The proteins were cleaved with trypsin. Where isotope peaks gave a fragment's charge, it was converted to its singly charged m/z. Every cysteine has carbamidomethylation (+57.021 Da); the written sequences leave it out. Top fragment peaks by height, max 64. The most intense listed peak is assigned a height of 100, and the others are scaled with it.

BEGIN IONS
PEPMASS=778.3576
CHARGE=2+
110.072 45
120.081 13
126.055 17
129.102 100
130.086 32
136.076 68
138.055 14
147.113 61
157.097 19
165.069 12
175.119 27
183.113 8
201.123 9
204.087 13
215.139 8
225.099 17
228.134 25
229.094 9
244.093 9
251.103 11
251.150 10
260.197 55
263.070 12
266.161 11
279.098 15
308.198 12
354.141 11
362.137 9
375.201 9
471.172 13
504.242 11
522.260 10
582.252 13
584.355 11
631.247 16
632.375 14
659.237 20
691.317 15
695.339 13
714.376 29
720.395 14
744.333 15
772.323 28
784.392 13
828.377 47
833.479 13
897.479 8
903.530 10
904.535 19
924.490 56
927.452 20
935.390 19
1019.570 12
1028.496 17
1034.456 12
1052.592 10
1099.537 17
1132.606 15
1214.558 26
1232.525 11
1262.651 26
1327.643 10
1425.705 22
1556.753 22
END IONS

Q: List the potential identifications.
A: YDNEHLYVM[+15.9949]DIK
Assignment confidence: confident

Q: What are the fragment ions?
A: y1-H2O = 129.102, immonium Y = 136.076, y1 = 147.113, y2 = 260.197, immonium H = 110.072, y1-NH3 = 130.086, b6 = 772.323, b5 = 659.237, b7 = 935.390, a5 = 631.247, b2 = 279.098, a6 = 744.333, y6-CH4SO = 720.395, y7-CH4SO = 833.479, y6 = 784.392, b8 = 1034.456, a2 = 251.103, b10-CH4SO = 1232.525, y4 = 522.260, internal-VM[+15.9949]D = 362.137, y7 = 897.479

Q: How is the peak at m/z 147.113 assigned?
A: The identity of the m/z 147.113 peak is y1: the last residue (K), charge 1+.

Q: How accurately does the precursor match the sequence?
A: Using the theoretical m/z of 778.3585, one obtains an error of -1.2 ppm.

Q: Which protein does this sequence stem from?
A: Elongator complex protein 6 (LOC118264605, A0A9R0EGR2, Spodoptera frugiperda), residues 213 to 224 (not unique: other genes encoding it, 1).

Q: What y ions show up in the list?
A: y1, y2, y4, y6 and y7.